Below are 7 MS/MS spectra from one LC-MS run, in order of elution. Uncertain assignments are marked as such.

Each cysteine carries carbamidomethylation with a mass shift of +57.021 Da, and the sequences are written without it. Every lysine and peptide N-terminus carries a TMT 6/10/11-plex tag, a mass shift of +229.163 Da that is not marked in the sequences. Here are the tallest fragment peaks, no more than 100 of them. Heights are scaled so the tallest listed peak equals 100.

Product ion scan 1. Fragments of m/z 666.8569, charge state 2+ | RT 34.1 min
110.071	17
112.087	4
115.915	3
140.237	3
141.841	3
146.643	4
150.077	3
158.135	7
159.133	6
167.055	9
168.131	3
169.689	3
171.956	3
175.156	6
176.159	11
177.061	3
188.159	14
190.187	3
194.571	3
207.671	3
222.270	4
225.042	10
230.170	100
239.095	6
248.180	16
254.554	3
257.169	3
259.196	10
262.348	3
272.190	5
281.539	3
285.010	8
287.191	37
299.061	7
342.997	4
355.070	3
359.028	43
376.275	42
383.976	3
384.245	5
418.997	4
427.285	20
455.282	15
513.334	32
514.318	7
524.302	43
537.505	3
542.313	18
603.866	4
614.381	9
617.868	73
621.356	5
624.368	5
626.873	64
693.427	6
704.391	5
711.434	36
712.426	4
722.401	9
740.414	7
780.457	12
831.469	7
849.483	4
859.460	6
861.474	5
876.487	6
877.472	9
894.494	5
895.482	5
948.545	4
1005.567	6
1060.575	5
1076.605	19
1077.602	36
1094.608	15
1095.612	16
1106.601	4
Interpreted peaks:
| m/z | ion |
|---|---|
| 376.28 | y(1) |
| 513.33 | y(2) |
| 614.38 | y(3) |
| 711.43 | y(4) |
| 287.19 | b(1) |
| 384.25 | b(2) |
| 455.28 | b(3) |
| 693.43 | y(4)-H2O |
| 780.46 | y(5)-H3PO4 |
| 948.55 | y(7)-H3PO4 |
| 524.30 | b(4)-H3PO4 |
| 621.36 | b(5)-H3PO4 |
| 722.40 | b(6)-H3PO4 |
| 859.46 | b(7)-H3PO4 |
| 259.20 | a(1) |
| 427.29 | a(3) |
| 617.87 | parent-H3PO4^2+ |
| 110.07 | imm H |
| 230.17 | intact tag |
Interpretation: GPAS(ph)PTHK [high]
Molecular formula: C50[13C]8H96N13[15N]2O18P
Mass error: -0.9 ppm
From protein: Epidermal growth factor receptor kinase substrate 8-like protein 2 (EPS8L2, Q9H6S3)
Organism: Homo sapiens
Neutral mass: 1331.699 Da

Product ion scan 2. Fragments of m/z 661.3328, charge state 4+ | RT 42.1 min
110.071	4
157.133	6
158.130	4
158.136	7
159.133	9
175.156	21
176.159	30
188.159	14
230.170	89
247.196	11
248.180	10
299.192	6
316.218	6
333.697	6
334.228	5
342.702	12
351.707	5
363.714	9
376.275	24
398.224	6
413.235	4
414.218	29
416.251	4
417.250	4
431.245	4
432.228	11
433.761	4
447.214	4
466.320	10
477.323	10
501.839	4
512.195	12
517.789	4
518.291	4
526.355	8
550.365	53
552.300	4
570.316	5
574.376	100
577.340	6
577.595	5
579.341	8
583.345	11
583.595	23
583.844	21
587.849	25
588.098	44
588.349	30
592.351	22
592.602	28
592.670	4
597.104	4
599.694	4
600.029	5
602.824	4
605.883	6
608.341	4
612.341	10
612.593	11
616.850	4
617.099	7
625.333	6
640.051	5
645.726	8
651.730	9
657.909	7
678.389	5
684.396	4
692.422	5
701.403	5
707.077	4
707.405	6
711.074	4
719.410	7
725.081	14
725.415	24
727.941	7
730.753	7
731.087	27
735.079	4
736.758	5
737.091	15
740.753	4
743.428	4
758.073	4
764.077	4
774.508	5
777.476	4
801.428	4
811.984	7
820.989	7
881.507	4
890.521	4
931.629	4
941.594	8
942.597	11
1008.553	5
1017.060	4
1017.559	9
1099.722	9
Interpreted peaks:
| m/z | ion |
|---|---|
| 376.28 | y(1) |
| 477.32 | y(2) |
| 574.38 | y(3) |
| 931.63 | y(4) |
| 466.32 | y(4)^2+ |
| 501.84 | y(5)^2+ |
| 1099.72 | y(6) |
| 550.37 | y(6)^2+ |
| 657.91 | y(8)^2+ |
| 518.29 | y(10)^3+ |
| 512.20 | b(2) |
| 605.88 | y(7)-NH3^2+ |
| 692.42 | y(9)-H3PO4^2+ |
| 727.94 | y(10)-H3PO4^2+ |
| 777.48 | y(11)-H3PO4^2+ |
| 414.22 | b(2)-H3PO4 |
| 570.32 | b(3)-H3PO4 |
| 363.71 | b(4)-H3PO4^2+ |
| 447.21 | b(5)-H3PO4^2+ |
| 526.36 | int(PAK) |
| 230.17 | intact tag |
Interpretation: S(ph)DRRS(ph)VAS(ph)SQPAKPTK [medium]; alternatively S(ph)DRRS(ph)VASS(ph)QPAKPTK [very low]
From protein: Tight junction protein 1 (TJP1, Q07157)
Organism: Homo sapiens
Neutral mass: 2641.302 Da

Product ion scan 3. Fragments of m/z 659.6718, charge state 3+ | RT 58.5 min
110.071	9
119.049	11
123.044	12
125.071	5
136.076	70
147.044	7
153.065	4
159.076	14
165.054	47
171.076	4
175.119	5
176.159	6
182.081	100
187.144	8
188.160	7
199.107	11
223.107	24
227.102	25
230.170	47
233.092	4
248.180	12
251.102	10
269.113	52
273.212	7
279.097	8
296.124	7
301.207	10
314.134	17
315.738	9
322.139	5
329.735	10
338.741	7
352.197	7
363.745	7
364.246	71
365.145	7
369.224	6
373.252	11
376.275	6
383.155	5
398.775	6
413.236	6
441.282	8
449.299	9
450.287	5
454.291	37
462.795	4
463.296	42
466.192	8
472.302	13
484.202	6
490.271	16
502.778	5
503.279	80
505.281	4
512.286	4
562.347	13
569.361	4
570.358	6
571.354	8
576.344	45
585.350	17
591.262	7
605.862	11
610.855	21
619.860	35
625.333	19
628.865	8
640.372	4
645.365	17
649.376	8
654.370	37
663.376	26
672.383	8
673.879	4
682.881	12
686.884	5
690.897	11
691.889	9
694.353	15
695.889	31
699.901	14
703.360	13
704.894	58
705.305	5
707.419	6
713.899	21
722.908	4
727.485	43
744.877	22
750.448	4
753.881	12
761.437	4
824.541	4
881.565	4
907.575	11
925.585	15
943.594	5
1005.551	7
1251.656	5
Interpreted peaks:
| m/z | ion |
|---|---|
| 182.08 | y(1) |
| 269.11 | y(2) |
| 301.21 | b(1) |
| 329.74 | b(2)^2+ |
| 413.24 | b(3)^2+ |
| 512.29 | b(5)^2+ |
| 625.33 | b(7)^2+ |
| 251.10 | y(2)-H2O |
| 322.14 | y(3)-H2O |
| 727.49 | b(3)-H3PO4 |
| 364.25 | b(3)-H3PO4^2+ |
| 824.54 | b(4)-H3PO4 |
| 925.59 | b(5)-H3PO4 |
| 1005.55 | b(5)-H2O |
| 463.30 | b(5)-H3PO4^2+ |
| 503.28 | b(5)-H2O^2+ |
| 576.34 | b(7)-H3PO4^2+ |
| 619.86 | b(8)-H3PO4^2+ |
| 663.38 | b(9)-H3PO4^2+ |
| 703.36 | b(9)-H2O^2+ |
| 713.90 | b(10)-H3PO4^2+ |
| 753.88 | b(10)-H2O^2+ |
| 273.21 | a(1) |
| 159.08 | int(AS) |
| 199.11 | int(PT) |
| 227.10 | int(PE) |
| 296.12 | int(PES-H2O) |
| 314.13 | int(PES) |
| 136.08 | imm Y |
| 230.17 | intact tag |
Interpretation: AKS(ph)PTPESSTIASY [high]
Molecular formula: C78[13C]8H140N17[15N]2O31P
Mass error: +1.3 ppm
From protein: Pleckstrin homology domain-containing family A member 5 (PLEKHA5, Q9HAU0)
Organism: Homo sapiens
Neutral mass: 1975.994 Da

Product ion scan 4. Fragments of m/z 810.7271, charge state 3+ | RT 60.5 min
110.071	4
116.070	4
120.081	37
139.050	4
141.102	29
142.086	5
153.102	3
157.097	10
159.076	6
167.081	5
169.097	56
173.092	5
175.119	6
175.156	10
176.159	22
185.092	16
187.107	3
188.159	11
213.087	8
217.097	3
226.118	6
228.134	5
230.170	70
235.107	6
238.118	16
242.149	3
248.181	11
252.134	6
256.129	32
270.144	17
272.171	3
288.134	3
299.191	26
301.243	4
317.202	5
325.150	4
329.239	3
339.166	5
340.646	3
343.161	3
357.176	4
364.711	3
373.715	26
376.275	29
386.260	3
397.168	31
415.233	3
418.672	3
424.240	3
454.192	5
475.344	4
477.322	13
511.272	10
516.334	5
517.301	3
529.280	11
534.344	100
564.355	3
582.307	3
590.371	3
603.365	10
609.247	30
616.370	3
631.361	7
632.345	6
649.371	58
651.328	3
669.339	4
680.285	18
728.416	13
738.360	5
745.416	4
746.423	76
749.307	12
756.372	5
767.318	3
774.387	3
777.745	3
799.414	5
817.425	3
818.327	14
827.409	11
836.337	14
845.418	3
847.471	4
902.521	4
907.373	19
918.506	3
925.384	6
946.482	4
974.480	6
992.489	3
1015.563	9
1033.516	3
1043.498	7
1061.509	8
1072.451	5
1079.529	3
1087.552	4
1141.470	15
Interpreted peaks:
| m/z | ion |
|---|---|
| 376.28 | y(1) |
| 477.32 | y(2) |
| 534.34 | y(3) |
| 649.37 | y(4) |
| 746.42 | y(5) |
| 373.72 | y(5)^2+ |
| 847.47 | y(6) |
| 424.24 | y(6)^2+ |
| 918.51 | y(7) |
| 1015.56 | y(8) |
| 317.20 | b(1) |
| 529.28 | b(3) |
| 774.39 | b(6) |
| 845.42 | b(7) |
| 992.49 | b(8) |
| 1079.53 | b(9) |
| 516.33 | y(3)-H2O |
| 631.36 | y(4)-H2O |
| 632.35 | y(4)-NH3 |
| 728.42 | y(5)-H2O |
| 364.71 | y(5)-H2O^2+ |
| 415.23 | y(6)-H2O^2+ |
| 511.27 | b(3)-H2O |
| 582.31 | b(4)-H2O |
| 669.34 | b(5)-H2O |
| 756.37 | b(6)-H2O |
| 827.41 | b(7)-H2O |
| 974.48 | b(8)-H2O |
| 1061.51 | b(9)-H2O |
| 386.26 | a(2) |
| 817.43 | a(7) |
| 141.10 | int(PA-CO) |
| 157.10 | int(SP-CO) |
| 159.08 | int(AS) |
| 167.08 | int(SP-H2O) |
| 169.10 | int(PA) |
| 173.09 | int(AT) |
| 185.09 | int(SP) |
| 213.09 | int(PD) |
| 217.10 | int(FS-H2O) |
| 235.11 | int(FS) |
| 238.12 | int(SPA-H2O) |
| 252.13 | int(PAT-H2O) |
| 256.13 | int(SPA) |
| 270.14 | int(PAT) |
| 120.08 | imm F |
| 230.17 | intact tag |
Interpretation: SPDASSAFSPAS(ph)PATPN(deam)GTK at M+1 [fairly high]
Molecular formula: C96[13C]8H164N23[15N]2O39P
From protein: mRNA export factor GLE1 (GLE1, Q53GS7)
Organism: Homo sapiens
Neutral mass: 2429.159 Da (M+1 peak)

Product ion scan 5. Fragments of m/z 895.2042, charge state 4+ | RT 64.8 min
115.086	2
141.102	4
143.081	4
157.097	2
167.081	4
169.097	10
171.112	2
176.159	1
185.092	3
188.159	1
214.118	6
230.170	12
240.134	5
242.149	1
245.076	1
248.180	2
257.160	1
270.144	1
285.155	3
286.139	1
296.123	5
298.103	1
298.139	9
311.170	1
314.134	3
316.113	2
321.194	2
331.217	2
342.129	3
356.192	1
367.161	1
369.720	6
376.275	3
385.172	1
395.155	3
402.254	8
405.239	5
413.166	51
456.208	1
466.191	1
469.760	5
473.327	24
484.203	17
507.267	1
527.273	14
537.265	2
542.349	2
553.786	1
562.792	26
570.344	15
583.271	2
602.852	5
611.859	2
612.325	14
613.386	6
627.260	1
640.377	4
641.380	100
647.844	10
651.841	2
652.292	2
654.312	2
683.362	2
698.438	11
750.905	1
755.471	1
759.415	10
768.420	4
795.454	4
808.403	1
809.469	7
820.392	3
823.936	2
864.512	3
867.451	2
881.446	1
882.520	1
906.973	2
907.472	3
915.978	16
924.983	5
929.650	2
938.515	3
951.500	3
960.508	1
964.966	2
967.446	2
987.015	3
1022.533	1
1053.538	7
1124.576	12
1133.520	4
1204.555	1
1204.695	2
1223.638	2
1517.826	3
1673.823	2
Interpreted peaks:
| m/z | ion |
|---|---|
| 376.28 | y(1) |
| 473.33 | y(2) |
| 698.44 | y(4) |
| 882.52 | y(6) |
| 651.84 | y(9)^2+ |
| 808.40 | y(12)^2+ |
| 964.97 | y(15)^2+ |
| 331.22 | b(1) |
| 402.25 | b(2) |
| 570.34 | b(4) |
| 641.38 | b(5) |
| 809.47 | b(7) |
| 938.52 | b(8) |
| 1053.54 | b(9) |
| 1124.58 | b(10) |
| 1223.64 | b(11) |
| 864.51 | y(6)-H2O |
| 1204.70 | y(9)-H3PO4 |
| 602.85 | y(9)-H3PO4^2+ |
| 1517.83 | y(12)-H3PO4 |
| 759.42 | y(12)-H3PO4^2+ |
| 823.94 | y(13)-H3PO4^2+ |
| 867.45 | y(14)-H3PO4^2+ |
| 915.98 | y(15)-H3PO4^2+ |
| 951.50 | y(16)-H3PO4^2+ |
| 987.02 | y(17)-H3PO4^2+ |
| 1022.53 | y(18)-H3PO4^2+ |
| 542.35 | a(4) |
| 613.39 | a(5) |
| 115.09 | int(AA-CO) |
| 141.10 | int(AP-CO) |
| 143.08 | int(AA) |
| 157.10 | int(PS-CO) |
| 167.08 | int(PS-H2O) |
| 169.10 | int(AP) |
| 171.11 | int(AV) |
| 185.09 | int(PS) |
| 214.12 | int(AAA) |
| 240.13 | int(APA) |
| 242.15 | int(AVA) |
| 245.08 | int(ED) |
| 285.16 | int(AAAA) |
| 286.14 | int(DAV) |
| 296.12 | int(PSE-H2O) |
| 298.10 | int(AED-H2O) |
| 298.14 | int(PAE) |
| 311.17 | int(APAA) |
| 314.13 | int(PSE) |
| 316.11 | int(AED) |
| 385.17 | int(APSE) |
| 413.17 | int(PAED) |
| 484.20 | int(PAEDA) |
| 537.27 | int(PAAPAE) |
| 583.27 | int(PAEDAV) |
| 627.26 | int(PSEPSE) |
| 230.17 | intact tag |
Interpretation: TAPAAPAEDAVAAAAAAPSEPSEPS(ph)RPSPQPK [medium]; alternatively TAPAAPAEDAVAAAAAAPSEPSEPSRPS(ph)PQPK [very low]
From protein: Pleckstrin homology-like domain family A member 2 (PHLDA2, Q53GA4)
Organism: Homo sapiens
Neutral mass: 3576.788 Da

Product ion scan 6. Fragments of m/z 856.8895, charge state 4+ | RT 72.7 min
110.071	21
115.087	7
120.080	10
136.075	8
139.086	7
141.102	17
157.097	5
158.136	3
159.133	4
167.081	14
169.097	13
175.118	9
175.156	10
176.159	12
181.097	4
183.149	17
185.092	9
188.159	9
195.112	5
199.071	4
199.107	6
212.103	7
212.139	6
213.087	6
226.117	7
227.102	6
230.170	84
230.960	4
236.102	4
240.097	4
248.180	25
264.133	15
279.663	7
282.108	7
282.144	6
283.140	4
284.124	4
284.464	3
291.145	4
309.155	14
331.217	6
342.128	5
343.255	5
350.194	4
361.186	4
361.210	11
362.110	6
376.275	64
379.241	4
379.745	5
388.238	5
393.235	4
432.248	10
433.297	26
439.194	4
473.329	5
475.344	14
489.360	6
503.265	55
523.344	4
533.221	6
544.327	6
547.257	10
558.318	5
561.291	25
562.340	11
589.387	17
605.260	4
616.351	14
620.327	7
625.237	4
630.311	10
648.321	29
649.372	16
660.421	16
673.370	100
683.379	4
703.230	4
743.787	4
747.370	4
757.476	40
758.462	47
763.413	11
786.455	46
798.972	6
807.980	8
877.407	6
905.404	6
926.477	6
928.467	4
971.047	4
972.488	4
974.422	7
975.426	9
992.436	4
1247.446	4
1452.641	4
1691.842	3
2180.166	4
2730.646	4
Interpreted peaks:
| m/z | ion |
|---|---|
| 376.28 | y(1) |
| 475.34 | y(2) |
| 589.39 | y(3) |
| 660.42 | y(4) |
| 757.48 | y(5) |
| 379.24 | y(5)^2+ |
| 361.21 | b(1) |
| 432.25 | b(2) |
| 561.29 | b(3) |
| 648.32 | b(4) |
| 905.40 | b(6) |
| 992.44 | b(7) |
| 630.31 | b(4)-H2O |
| 974.42 | b(7)-H2O |
| 620.33 | a(4) |
| 877.41 | a(6) |
| 264.13 | int(PPS-H2O) |
| 282.14 | int(PPS) |
| 283.14 | int(PAN) |
| 342.13 | int(PDE) |
| 362.11 | int(PPS(ph)) |
| 230.17 | intact tag |
| 379.75 | y(5)^2+ isotope |
| 975.43 | b(7)-H2O isotope |
Interpretation: MAESPCSPS(ph)GQQPPS(ph)PPSPDELPANVK at M+2 [low]; alternatively MAESPCS(ph)PSGQQPPS(ph)PPSPDELPANVK at M+2 [very low]; alternatively MAESPCSPSGQQPPS(ph)PPS(ph)PDELPANVK at M+2 [very low]
Neutral mass: 3423.529 Da (M+2 peak)

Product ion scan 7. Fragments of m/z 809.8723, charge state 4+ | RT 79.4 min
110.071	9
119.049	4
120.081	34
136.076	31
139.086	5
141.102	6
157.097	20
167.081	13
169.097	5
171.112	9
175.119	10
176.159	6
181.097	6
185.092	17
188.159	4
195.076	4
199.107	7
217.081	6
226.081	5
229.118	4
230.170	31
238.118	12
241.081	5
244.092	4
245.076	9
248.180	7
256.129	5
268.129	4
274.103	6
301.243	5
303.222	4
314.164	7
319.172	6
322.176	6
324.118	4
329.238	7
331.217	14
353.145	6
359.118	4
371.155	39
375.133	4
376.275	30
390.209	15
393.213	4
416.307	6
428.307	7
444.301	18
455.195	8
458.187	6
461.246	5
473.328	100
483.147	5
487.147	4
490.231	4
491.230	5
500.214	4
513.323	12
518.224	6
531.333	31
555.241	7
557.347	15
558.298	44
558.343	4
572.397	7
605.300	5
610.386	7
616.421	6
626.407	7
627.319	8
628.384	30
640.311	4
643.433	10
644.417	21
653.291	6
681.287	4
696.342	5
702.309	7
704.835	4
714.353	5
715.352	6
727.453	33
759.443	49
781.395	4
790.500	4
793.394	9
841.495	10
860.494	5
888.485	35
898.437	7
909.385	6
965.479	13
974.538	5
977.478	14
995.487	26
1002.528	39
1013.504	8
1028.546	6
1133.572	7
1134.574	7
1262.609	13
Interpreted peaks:
| m/z | ion |
|---|---|
| 175.12 | y(1) |
| 319.17 | y(3) |
| 390.21 | y(4) |
| 461.25 | y(5) |
| 558.30 | y(6) |
| 909.39 | y(9) |
| 455.20 | y(9)^2+ |
| 702.31 | y(13)^2+ |
| 331.22 | b(1) |
| 444.30 | b(2) |
| 531.33 | b(3) |
| 644.42 | b(4) |
| 759.44 | b(5) |
| 888.49 | b(6) |
| 1002.53 | b(7) |
| 627.32 | y(7)-H3PO4 |
| 314.16 | y(7)-H3PO4^2+ |
| 714.35 | y(8)-H3PO4 |
| 898.44 | y(10)-H3PO4 |
| 995.49 | y(11)-H3PO4 |
| 513.32 | b(3)-H2O |
| 626.41 | b(4)-H2O |
| 303.22 | a(1) |
| 416.31 | a(2) |
| 616.42 | a(4) |
| 860.49 | a(6) |
| 974.54 | a(7) |
| 238.12 | int(PTG-H2O) |
| 256.13 | int(PTG) |
| 274.10 | int(TGD) |
| 359.12 | int(DEN) |
| 371.16 | int(PTGD) |
| 518.22 | int(PTGDF) |
| 555.24 | int(PSPTGD) |
| 681.29 | int(PTGDFY) |
| 120.08 | imm F |
| 136.08 | imm Y |
| 230.17 | intact tag |
| 715.35 | y(8)-H3PO4 isotope |
Interpretation: TISIDENM(ox)EPSPTGDFYPSPSS(ph)PAAGSR at M+1 [high]
Molecular formula: C132[13C]4H209N33[15N]O53PS
From protein: Nuclear factor 1 B-type (NFIB, O00712)
Organism: Homo sapiens
Neutral mass: 3235.460 Da (M+1 peak)

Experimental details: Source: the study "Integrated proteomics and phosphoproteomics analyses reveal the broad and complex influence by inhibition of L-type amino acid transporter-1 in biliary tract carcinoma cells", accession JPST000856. Derived from Homo sapiens. The protein sample was treated with trypsin for digestion. Instrument for these spectra: Q Exactive.